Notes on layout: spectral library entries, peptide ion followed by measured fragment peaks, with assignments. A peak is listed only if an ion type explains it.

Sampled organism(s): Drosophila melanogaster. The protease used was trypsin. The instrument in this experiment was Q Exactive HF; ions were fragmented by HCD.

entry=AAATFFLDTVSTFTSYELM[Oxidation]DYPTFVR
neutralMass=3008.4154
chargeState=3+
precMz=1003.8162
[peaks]
214.119 (6%) [b3];
249.123 (5%) [int(TF)];
251.102 (4%) [int(SY)];
274.188 (10%) [y2];
293.113 (6%) [int(YE)];
297.156 (12%) [b4-H2O];
315.167 (10%) [b4];
376.152 (6%) [int(LM[Oxidation]D)];
421.256 (8%) [y3];
444.224 (14%) [b5-H2O];
462.234 (8%) [b5];
522.305 (5%) [y4];
579.284 (5%) [y9++];
591.293 (9%) [b6-H2O];
609.303 (8%) [b6];
619.357 (100%) [y5];
704.372 (8%) [b7-H2O];
782.422 (59%) [y6];
837.414 (6%) [b8];
897.447 (43%) [y7];
920.451 (9%) [b9-H2O];
938.464 (6%) [b9];
980.484 (20%) [y8-CH4SO];
1037.530 (5%) [b10];
1044.485 (37%) [y8];
1093.567 (24%) [y9-CH4SO];
1157.565 (30%) [y9];
1207.604 (4%) [b12-H2O];
1222.618 (17%) [y10-CH4SO];
1268.598 (5%) [y10-H2O];
1286.619 (25%) [y10];
1354.656 (4%) [b13-H2O];
1385.668 (9%) [y11-CH4SO];
1449.661 (11%) [y11];
1472.716 (11%) [y12-CH4SO];
1536.719 (16%) [y12];
1573.751 (6%) [y13-CH4SO];
1574.745 (7%) [y13-CH4SO isotope];
1637.740 (12%) [y13];
1908.893 (5%) [y16-CH4SO];
1972.902 (4%) [y16]
$$$$
Match probability: 0.99

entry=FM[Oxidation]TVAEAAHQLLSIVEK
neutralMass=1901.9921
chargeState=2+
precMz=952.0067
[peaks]
147.113 (33%) [y1];
201.124 (13%) [int(TV)];
258.144 (27%) [y2-H2O];
276.155 (38%) [y2];
295.111 (48%) [b2];
332.160 (14%) [b3-CH4SO];
375.224 (49%) [y3];
378.148 (32%) [b3-H2O];
396.159 (41%) [b3];
477.217 (19%) [b4-H2O];
488.308 (12%) [y4];
575.342 (37%) [y5];
688.425 (18%) [y6];
699.349 (13%) [b13-H2O++];
801.507 (18%) [y7];
804.955 (23%) [y15++];
920.006 (100%) [p-CH4SO++];
929.572 (21%) [y8];
942.995 (11%) [p-H2O++];
974.447 (11%) [b9];
1038.502 (13%) [b10-CH4SO];
1066.627 (59%) [y9];
1102.498 (11%) [b10];
1137.662 (42%) [y10];
1151.585 (13%) [b11-CH4SO];
1208.701 (47%) [y11];
1215.586 (17%) [b11];
1264.664 (16%) [b12-CH4SO];
1328.674 (25%) [b12];
1337.745 (44%) [y12];
1397.680 (17%) [b13-H2O];
1408.781 (72%) [y13];
1415.693 (10%) [b13];
1507.837 (17%) [y14];
1563.850 (14%) [b15-CH4SO];
1608.899 (30%) [y15];
1627.848 (10%) [b15];
1628.841 (11%) [b15 isotope]
$$$$
Match probability: 0.99